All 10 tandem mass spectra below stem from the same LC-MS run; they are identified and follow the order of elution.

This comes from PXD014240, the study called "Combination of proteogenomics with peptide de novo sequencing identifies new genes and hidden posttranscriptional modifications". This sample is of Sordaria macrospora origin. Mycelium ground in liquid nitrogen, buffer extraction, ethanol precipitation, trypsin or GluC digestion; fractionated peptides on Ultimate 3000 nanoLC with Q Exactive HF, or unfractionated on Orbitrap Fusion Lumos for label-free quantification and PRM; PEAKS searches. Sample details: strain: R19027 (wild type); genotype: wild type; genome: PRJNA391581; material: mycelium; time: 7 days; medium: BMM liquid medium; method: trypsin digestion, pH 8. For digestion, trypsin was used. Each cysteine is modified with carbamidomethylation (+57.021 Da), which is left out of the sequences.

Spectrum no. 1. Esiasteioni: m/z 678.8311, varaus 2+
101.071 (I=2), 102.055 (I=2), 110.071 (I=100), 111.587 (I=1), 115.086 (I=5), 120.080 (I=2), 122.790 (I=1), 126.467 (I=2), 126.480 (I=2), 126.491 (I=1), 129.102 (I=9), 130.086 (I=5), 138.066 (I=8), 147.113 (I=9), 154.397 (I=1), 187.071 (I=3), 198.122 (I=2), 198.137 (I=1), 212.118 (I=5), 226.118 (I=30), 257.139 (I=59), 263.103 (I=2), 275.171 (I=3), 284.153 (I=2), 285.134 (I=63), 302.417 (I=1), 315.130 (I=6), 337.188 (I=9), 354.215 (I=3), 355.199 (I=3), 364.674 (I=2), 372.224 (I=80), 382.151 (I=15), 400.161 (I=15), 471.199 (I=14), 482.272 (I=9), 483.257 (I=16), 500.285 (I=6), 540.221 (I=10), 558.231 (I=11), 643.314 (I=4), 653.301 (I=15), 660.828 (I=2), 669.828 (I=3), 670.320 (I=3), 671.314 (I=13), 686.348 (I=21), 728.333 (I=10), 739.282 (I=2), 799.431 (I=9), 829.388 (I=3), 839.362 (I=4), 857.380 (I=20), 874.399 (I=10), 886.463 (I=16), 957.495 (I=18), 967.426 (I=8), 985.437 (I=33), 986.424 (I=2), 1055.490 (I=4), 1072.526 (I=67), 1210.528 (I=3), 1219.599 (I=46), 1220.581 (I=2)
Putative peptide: HFDASIGEQPQK (prob. 99%)
Calculated mass: 1355.6470 Da
Cleavages seen: 11 of 11
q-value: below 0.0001
Identified fragments:
- imm Q, 101.071
- imm E, 102.055
- imm H, 110.071
- imm F, 120.080
- y1-H2O, 129.102
- y1-NH3, 130.086
- y1, 147.113
- DA internal, 187.071
- QP-CO internal, 198.122
- QP internal, 226.118
- a2, 257.139
- FD internal, 263.103
- y2, 275.171
- b2, 285.134
- GEQ internal, 315.130
- y3-H2O, 354.215
- y3-NH3, 355.199
- b7(2+), 364.674
- y3, 372.224
- b3-H2O, 382.151
- b3, 400.161
- b4, 471.199
- y4-H2O, 482.272
- y4-NH3, 483.257
- y4, 500.285
- b5-H2O, 540.221
- b5, 558.231
- b6-H2O, 653.301
- precursor-H2O(2+), 669.828
- precursor-NH3(2+), 670.320
- b6, 671.314
- y6, 686.348
- b7, 728.333
- y7, 799.431
- a8, 829.388
- b8-H2O, 839.362
- b8, 857.380
- y8, 886.463
- y9, 957.495
- b9-H2O, 967.426
- b9, 985.437
- y10-NH3, 1055.490
- y10, 1072.526
- y11, 1219.599

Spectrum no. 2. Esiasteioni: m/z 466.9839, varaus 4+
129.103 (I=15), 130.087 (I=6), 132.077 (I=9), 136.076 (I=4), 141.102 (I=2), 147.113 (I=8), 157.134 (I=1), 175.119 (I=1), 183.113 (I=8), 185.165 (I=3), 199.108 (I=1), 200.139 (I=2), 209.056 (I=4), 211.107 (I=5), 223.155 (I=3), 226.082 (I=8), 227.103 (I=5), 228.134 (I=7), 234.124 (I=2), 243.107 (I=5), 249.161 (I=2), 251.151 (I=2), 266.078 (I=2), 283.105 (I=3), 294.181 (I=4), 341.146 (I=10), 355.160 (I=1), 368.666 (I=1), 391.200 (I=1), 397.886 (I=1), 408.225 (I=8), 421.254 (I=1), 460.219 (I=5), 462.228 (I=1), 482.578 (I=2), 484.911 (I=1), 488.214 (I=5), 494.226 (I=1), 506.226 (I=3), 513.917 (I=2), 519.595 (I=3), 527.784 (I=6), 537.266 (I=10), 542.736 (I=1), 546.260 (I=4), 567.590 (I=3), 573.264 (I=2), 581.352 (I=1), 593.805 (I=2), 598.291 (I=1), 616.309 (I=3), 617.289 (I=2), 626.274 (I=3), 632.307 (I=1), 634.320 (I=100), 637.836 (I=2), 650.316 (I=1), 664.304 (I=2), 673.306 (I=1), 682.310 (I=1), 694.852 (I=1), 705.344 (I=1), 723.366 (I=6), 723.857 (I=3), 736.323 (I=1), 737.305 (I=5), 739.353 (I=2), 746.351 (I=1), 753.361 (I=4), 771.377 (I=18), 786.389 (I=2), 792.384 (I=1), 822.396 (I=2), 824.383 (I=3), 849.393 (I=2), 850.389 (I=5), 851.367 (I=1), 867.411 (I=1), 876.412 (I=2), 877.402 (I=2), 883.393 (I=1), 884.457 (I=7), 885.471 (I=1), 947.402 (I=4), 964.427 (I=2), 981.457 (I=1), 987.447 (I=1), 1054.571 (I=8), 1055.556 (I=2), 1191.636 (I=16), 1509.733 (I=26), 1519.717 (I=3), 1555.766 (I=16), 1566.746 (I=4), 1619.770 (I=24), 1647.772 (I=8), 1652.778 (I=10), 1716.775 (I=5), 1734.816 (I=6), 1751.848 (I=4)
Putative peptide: INQGNM[+15.9949]HGILHPENFK (prob. 99%)
Calculated mass: 1863.9050 Da
Cleavages seen: 13 of 15
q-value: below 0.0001
Identified fragments:
- y1-H2O, 129.103
- y1-NH3, 130.087
- y1, 147.113
- PE-CO internal, 199.108
- a2, 200.139
- b2-NH3, 211.107
- LH-CO internal, 223.155
- PE internal, 227.103
- b2, 228.134
- NQ internal, 243.107
- LH internal, 251.151
- y2, 294.181
- PEN internal, 341.146
- y3-NH3, 391.200
- y10(3+), 397.886
- y3, 408.225
- HGIL internal, 421.254
- y12(3+), 484.911
- PENF internal, 488.214
- y9(2+), 527.784
- y4, 537.266
- b11(2+), 616.309
- y5-NH3, 617.289
- y5, 634.320
- y13-H2O(2+), 746.351
- y6-H2O, 753.361
- y6, 771.377
- y15-H2O(2+), 867.411
- y15(2+), 876.412
- y7, 884.457
- b9-NH3, 964.427
- b9, 981.457
- y9, 1054.571
- y10, 1191.636
- y13, 1509.733
- y14-H2O, 1619.770
- y15-NH3, 1734.816
- y15, 1751.848

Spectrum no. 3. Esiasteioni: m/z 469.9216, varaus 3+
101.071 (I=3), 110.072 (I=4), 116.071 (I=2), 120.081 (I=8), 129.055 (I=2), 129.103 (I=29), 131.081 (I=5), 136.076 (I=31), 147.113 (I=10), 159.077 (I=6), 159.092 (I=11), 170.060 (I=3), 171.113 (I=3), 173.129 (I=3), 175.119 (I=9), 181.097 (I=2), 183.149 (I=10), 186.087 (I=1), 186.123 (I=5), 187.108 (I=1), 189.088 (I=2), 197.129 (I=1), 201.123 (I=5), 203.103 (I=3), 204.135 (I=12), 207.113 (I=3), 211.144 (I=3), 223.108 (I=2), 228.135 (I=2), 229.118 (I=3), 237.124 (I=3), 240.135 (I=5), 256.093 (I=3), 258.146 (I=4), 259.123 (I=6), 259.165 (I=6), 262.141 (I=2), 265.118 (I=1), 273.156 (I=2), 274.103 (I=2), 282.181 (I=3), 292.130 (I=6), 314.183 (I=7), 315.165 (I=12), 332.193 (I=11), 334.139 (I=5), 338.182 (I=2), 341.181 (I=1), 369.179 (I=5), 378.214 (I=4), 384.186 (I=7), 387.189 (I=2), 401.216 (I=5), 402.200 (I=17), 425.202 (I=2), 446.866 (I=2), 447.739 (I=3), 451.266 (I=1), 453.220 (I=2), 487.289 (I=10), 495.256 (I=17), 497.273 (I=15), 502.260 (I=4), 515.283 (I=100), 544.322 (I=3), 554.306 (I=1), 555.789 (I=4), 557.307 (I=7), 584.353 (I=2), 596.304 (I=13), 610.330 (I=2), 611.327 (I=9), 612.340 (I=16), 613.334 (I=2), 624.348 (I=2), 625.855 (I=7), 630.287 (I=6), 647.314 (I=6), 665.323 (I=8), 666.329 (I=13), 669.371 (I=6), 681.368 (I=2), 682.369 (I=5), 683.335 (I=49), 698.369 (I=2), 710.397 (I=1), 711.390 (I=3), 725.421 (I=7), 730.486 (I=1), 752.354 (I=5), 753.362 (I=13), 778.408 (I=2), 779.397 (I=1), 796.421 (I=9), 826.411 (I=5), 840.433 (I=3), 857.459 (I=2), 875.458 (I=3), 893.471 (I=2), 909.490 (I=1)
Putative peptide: KGSELPLSTYQGK (prob. 99%)
Calculated mass: 1406.7405 Da
Cleavages seen: 11 of 12
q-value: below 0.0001
Identified fragments:
- imm Q, 101.071
- y1-H2O, 129.103
- imm Y, 136.076
- y1, 147.113
- LS-CO internal, 173.129
- LP-CO internal, 183.149
- QG internal, 186.087
- b2, 186.123
- y2-NH3, 187.108
- ST internal, 189.088
- LS internal, 201.123
- y2, 204.135
- LP internal, 211.144
- TY-CO internal, 237.124
- GSE-H2O internal, 256.093
- b5(2+), 258.146
- TY internal, 265.118
- b3, 273.156
- GSE internal, 274.103
- YQ internal, 292.130
- y3-H2O, 314.183
- y3-NH3, 315.165
- y3, 332.193
- b4-H2O, 384.186
- GSEL internal, 387.189
- b4, 402.200
- a5, 487.289
- y4, 495.256
- b5-H2O, 497.273
- b5, 515.283
- y5, 596.304
- b6, 612.340
- y6-H2O, 665.323
- y6, 683.335
- b7, 725.421
- y7-H2O, 778.408
- y7-NH3, 779.397
- y7, 796.421
- y8-H2O, 875.458
- y8, 893.471

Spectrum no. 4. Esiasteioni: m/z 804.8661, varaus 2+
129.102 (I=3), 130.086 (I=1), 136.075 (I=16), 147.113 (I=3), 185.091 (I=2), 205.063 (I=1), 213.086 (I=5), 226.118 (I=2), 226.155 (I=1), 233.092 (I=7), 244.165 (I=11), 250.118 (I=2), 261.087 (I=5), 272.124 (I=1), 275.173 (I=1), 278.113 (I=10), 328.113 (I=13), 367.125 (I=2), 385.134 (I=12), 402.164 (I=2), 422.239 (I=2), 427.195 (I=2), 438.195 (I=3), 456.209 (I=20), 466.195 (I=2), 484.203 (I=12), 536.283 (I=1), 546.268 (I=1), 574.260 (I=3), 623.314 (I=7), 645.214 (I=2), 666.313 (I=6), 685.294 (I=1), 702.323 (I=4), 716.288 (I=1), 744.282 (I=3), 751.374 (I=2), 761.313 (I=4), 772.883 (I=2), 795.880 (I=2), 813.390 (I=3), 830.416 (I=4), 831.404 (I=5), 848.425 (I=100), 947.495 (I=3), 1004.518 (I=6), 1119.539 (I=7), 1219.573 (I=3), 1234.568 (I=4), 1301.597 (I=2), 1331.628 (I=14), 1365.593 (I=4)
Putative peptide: YNPDDGVPQSNFQK (prob. 99%)
Calculated mass: 1607.7216 Da
Cleavages seen: 12 of 13
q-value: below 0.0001
Identified fragments:
- y1-H2O, 129.102
- y1-NH3, 130.086
- imm Y, 136.075
- y1, 147.113
- PD-CO internal, 185.091
- PD internal, 213.086
- PQ internal, 226.118
- a2, 250.118
- b2-NH3, 261.087
- DGV internal, 272.124
- y2, 275.173
- b2, 278.113
- PDD internal, 328.113
- PDDG internal, 385.134
- y3, 422.239
- PQSN internal, 427.195
- PDDGV internal, 484.203
- y4, 536.283
- PQSNF internal, 574.260
- y5, 623.314
- b6-NH3, 645.214
- y12(2+), 666.313
- PQSNFQ internal, 702.323
- b7-NH3, 744.282
- y6, 751.374
- b7, 761.313
- y7-H2O, 830.416
- y7-NH3, 831.404
- y7, 848.425
- y8, 947.495
- y9, 1004.518
- y10, 1119.539
- y11, 1234.568
- y12, 1331.628

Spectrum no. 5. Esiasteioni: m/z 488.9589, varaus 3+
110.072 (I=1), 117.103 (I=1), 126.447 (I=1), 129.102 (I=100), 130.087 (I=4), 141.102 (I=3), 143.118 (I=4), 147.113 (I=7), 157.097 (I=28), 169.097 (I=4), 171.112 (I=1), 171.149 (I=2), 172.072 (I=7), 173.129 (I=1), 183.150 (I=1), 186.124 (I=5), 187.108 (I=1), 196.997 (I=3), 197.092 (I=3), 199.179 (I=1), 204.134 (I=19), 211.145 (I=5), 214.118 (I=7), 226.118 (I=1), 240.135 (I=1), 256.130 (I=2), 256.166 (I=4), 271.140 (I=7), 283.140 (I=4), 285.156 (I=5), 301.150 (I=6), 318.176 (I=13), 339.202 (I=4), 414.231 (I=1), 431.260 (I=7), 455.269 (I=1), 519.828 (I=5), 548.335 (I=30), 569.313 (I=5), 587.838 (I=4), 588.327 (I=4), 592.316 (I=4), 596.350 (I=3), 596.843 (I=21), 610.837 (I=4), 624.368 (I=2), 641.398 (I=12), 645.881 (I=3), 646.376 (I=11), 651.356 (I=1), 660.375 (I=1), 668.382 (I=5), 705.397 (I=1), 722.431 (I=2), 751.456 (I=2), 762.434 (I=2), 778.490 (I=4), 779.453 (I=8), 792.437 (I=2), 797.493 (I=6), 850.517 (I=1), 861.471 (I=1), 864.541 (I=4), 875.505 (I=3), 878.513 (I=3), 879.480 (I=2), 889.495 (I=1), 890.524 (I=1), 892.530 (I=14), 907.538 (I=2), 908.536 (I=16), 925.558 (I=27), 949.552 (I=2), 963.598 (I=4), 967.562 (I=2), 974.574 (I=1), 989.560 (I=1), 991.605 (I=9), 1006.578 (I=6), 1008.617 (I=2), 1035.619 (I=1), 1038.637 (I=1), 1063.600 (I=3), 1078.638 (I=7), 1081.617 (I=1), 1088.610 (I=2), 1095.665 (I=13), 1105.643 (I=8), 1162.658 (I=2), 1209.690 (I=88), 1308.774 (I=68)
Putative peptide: GVVNGIQRPLLNGK (prob. 99%)
Calculated mass: 1463.8572 Da
Cleavages seen: 11 of 13
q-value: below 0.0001
Identified fragments:
- a2, 129.102
- y1-NH3, 130.087
- GI-CO internal, 143.118
- y1, 147.113
- b2, 157.097
- GI internal, 171.112
- NG internal, 172.072
- PL-CO internal, 183.150
- y2-H2O, 186.124
- y2-NH3, 187.108
- y2, 204.134
- PL internal, 211.145
- VN internal, 214.118
- b3, 256.166
- VNG internal, 271.140
- NGI internal, 285.156
- y3-NH3, 301.150
- y3, 318.176
- y4-NH3, 414.231
- y4, 431.260
- GIQR internal, 455.269
- y9(2+), 519.828
- y10(2+), 548.335
- y11-NH3(2+), 596.843
- y6-NH3, 624.368
- y6, 641.398
- y12-NH3(2+), 646.376
- y7, 797.493
- y8-NH3, 908.536
- y8, 925.558
- y9, 1038.637
- y10-NH3, 1078.638
- y10, 1095.665
- y11, 1209.690
- y12, 1308.774

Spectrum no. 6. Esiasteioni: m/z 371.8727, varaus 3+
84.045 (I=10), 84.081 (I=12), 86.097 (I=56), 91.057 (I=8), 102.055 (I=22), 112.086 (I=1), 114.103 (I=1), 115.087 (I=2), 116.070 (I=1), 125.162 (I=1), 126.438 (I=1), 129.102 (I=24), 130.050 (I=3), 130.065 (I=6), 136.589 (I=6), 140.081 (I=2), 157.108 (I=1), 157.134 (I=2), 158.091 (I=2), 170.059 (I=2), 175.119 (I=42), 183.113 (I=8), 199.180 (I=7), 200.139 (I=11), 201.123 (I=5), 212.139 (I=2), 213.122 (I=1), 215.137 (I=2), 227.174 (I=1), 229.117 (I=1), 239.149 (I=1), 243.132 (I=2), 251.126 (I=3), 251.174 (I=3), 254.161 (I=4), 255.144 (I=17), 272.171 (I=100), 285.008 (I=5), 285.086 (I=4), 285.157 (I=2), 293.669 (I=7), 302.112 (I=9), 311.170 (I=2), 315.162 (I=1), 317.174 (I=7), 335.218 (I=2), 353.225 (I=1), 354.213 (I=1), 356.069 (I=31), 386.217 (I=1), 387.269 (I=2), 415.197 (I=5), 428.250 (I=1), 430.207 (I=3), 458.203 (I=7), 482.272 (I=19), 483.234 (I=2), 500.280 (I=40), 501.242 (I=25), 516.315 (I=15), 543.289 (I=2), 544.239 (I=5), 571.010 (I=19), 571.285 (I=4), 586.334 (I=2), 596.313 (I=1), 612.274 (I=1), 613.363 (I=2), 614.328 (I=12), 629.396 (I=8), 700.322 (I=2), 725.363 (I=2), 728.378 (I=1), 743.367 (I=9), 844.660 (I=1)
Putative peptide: AKWDLEVPR (prob. 99%)
Calculated mass: 1112.5978 Da
Cleavages seen: 7 of 8
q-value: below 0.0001
Identified fragments:
- imm E-H2O, 84.045
- imm K-NH3, 84.081
- imm L/I, 86.097
- imm E, 102.055
- imm R-NH3, 112.086
- y2(2+), 136.589
- y1-H2O, 157.108
- y1-NH3, 158.091
- y1, 175.119
- b2-NH3, 183.113
- b2, 200.139
- DL-CO internal, 201.123
- LE-CO internal, 215.137
- DL internal, 229.117
- LE internal, 243.132
- b4(2+), 251.126
- y2-H2O, 254.161
- y2-NH3, 255.144
- y2, 272.171
- WD internal, 302.112
- y3-NH3, 354.213
- b3, 386.217
- WDL internal, 415.197
- KWD internal, 430.207
- y4-H2O, 482.272
- b4-H2O, 483.234
- y4, 500.280
- b4, 501.242
- KWDL internal, 543.289
- WDLE internal, 544.239
- a5, 586.334
- b5-H2O, 596.313
- y5, 613.363
- b5, 614.328
- b6-H2O, 725.363
- b6, 743.367

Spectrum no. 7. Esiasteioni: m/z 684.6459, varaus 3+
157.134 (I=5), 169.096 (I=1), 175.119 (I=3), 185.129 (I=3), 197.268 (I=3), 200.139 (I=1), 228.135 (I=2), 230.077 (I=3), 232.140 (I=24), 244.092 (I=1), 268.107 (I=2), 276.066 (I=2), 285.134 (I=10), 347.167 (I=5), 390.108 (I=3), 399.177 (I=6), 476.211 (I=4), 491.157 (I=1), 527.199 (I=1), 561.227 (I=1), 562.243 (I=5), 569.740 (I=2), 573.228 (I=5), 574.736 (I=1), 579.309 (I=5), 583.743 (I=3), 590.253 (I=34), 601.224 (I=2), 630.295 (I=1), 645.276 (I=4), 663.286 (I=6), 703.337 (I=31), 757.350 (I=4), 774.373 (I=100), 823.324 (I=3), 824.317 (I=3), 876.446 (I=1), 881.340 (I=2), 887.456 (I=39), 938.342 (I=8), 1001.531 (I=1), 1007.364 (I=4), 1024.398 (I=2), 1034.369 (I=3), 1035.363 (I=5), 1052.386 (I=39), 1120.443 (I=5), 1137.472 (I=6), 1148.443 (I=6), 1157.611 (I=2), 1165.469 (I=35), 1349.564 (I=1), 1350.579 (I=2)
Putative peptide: FHNYTCDNLIAINEDGR (prob. 99%)
Calculated mass: 2050.9167 Da
Cleavages seen: 15 of 16
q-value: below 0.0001
Identified fragments:
- IA-CO internal, 157.134
- y1, 175.119
- IA internal, 185.129
- NL-CO internal, 200.139
- NL internal, 228.135
- DN internal, 230.077
- y2, 232.140
- NE internal, 244.092
- CD internal, 276.066
- b2, 285.134
- y3, 347.167
- CDN internal, 390.108
- b3, 399.177
- y4, 476.211
- TCDN internal, 491.157
- b4, 562.243
- y5-NH3, 573.228
- y5, 590.253
- b5-H2O, 645.276
- b5, 663.286
- y6, 703.337
- y7-NH3, 757.350
- y7, 774.373
- b6, 823.324
- y8, 887.456
- b7, 938.342
- a8, 1024.398
- b8-H2O, 1034.369
- b8-NH3, 1035.363
- b8, 1052.386
- a9, 1137.472
- b9-NH3, 1148.443
- b9, 1165.469

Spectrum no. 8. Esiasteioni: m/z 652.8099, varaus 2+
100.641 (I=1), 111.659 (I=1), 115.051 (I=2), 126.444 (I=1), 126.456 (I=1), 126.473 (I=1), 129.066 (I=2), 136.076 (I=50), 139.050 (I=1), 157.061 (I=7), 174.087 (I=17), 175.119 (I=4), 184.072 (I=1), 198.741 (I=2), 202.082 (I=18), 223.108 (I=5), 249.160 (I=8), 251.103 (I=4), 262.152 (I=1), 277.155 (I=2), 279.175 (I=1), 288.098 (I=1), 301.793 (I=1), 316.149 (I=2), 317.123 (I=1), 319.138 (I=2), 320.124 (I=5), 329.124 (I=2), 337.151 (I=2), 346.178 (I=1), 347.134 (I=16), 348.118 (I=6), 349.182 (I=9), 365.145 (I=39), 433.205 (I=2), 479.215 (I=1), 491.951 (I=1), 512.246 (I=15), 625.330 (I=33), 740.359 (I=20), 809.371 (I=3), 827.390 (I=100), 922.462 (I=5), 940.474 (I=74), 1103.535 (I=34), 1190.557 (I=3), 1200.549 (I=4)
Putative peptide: NSYLSDLYSSR (prob. 99%)
Calculated mass: 1303.6044 Da
Cleavages seen: 9 of 10
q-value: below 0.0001
Identified fragments:
- imm Y, 136.076
- a2, 174.087
- y1, 175.119
- b2-H2O, 184.072
- b2, 202.082
- SY-CO internal, 223.108
- YL-CO internal, 249.160
- SY internal, 251.103
- y2, 262.152
- YL internal, 277.155
- LSD internal, 316.149
- a3, 337.151
- b3-H2O, 347.134
- b3-NH3, 348.118
- y3, 349.182
- b3, 365.145
- YLSD internal, 479.215
- y4, 512.246
- y5, 625.330
- y6, 740.359
- y7-H2O, 809.371
- y7, 827.390
- y8-H2O, 922.462
- y8, 940.474
- y9, 1103.535

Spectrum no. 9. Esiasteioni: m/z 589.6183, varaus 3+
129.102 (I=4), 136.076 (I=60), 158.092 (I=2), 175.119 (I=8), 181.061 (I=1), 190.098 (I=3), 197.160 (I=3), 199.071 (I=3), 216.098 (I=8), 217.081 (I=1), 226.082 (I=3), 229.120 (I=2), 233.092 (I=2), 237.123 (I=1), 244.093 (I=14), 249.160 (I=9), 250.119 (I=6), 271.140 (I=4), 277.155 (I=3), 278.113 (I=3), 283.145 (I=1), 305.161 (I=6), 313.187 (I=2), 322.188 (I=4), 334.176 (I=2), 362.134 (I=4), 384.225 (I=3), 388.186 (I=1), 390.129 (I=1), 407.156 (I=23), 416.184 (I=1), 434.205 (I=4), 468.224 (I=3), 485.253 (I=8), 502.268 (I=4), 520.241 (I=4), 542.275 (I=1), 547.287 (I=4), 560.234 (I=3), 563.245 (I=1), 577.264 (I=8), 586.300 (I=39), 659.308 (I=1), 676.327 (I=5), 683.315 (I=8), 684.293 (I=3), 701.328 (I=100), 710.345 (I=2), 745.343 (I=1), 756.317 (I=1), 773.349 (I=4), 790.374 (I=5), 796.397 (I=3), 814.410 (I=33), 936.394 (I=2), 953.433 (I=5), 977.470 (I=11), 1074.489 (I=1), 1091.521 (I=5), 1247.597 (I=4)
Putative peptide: NEYIGVNYIDTYFR (prob. 99%)
Calculated mass: 1765.8312 Da
Cleavages seen: 12 of 13
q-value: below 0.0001
Identified fragments:
- imm Y, 136.076
- y1-NH3, 158.092
- y1, 175.119
- DT-H2O internal, 199.071
- a2, 216.098
- DT internal, 217.081
- b2-H2O, 226.082
- ID internal, 229.120
- b2, 244.093
- YI-CO internal, 249.160
- NY-CO internal, 250.119
- GVN internal, 271.140
- YI internal, 277.155
- NY internal, 278.113
- y2-NH3, 305.161
- y2, 322.188
- YIG internal, 334.176
- IGVN internal, 384.225
- b3-NH3, 390.129
- b3, 407.156
- GVNY internal, 434.205
- y3-NH3, 468.224
- y3, 485.253
- b4, 520.241
- b5-NH3, 560.234
- b5, 577.264
- y4, 586.300
- b6-NH3, 659.308
- b6, 676.327
- y5-H2O, 683.315
- y5-NH3, 684.293
- y5, 701.328
- b7-NH3, 773.349
- b7, 790.374
- y6-H2O, 796.397
- y6, 814.410
- b8, 953.433
- y7, 977.470
- y8-NH3, 1074.489
- y8, 1091.521
- y10, 1247.597

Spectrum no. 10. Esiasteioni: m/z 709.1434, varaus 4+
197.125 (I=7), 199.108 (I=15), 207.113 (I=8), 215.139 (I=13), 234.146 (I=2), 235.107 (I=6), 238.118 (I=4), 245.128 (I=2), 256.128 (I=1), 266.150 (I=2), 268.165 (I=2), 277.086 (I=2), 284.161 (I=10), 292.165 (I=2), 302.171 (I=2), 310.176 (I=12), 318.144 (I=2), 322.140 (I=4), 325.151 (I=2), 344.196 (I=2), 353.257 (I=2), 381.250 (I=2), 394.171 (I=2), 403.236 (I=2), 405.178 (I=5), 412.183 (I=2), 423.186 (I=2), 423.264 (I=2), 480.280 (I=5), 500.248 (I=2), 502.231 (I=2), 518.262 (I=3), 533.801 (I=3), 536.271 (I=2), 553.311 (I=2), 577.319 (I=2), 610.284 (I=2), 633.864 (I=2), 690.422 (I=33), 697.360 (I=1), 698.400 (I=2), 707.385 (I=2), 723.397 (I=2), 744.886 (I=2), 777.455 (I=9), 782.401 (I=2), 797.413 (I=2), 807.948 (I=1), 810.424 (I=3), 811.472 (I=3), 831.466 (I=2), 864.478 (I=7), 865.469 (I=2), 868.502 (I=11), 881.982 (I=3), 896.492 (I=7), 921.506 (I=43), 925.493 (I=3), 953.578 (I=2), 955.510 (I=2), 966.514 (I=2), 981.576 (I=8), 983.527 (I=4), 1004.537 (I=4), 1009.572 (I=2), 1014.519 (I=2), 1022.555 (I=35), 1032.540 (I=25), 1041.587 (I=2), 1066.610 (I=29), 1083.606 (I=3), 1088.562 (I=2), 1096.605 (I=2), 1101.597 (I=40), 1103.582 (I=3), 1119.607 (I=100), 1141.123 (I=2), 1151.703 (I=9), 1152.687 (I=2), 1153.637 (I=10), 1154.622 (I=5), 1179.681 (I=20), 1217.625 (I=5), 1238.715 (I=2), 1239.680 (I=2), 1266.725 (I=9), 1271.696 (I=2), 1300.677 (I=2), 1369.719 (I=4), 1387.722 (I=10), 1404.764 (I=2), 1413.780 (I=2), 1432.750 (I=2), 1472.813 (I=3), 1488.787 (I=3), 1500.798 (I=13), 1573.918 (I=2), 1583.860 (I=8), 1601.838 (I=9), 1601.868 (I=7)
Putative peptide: ITSFSPTPTRPFVLGLPTGSSPLGIYK (prob. 98%)
Calculated mass: 2832.5426 Da
Cleavages seen: 14 of 26
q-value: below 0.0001
Identified fragments:
- b2-H2O, 197.125
- PT internal, 199.108
- SF-CO internal, 207.113
- b2, 215.139
- SF internal, 235.107
- PTG-H2O internal, 238.118
- PF internal, 245.128
- PTG internal, 256.128
- GLP internal, 268.165
- b3-H2O, 284.161
- y2-H2O, 292.165
- b3, 302.171
- y2, 310.176
- SFS internal, 322.140
- PFV internal, 344.196
- LGLP internal, 381.250
- TSFS internal, 423.186
- y3, 423.264
- y4, 480.280
- b5-H2O, 518.262
- b5, 536.271
- PTPTR internal, 553.311
- y6, 690.422
- PTRPFV internal, 698.400
- b13-H2O(2+), 707.385
- y7, 777.455
- y8, 864.478
- y9, 921.506
- y10-H2O, 1004.537
- y10, 1022.555
- y20-H2O(2+), 1041.587
- b10, 1088.562
- y11-H2O, 1101.597
- y11, 1119.607
- y22-NH3(2+), 1141.123
- y13-H2O, 1271.696
- b15-H2O, 1583.860
- b15, 1601.868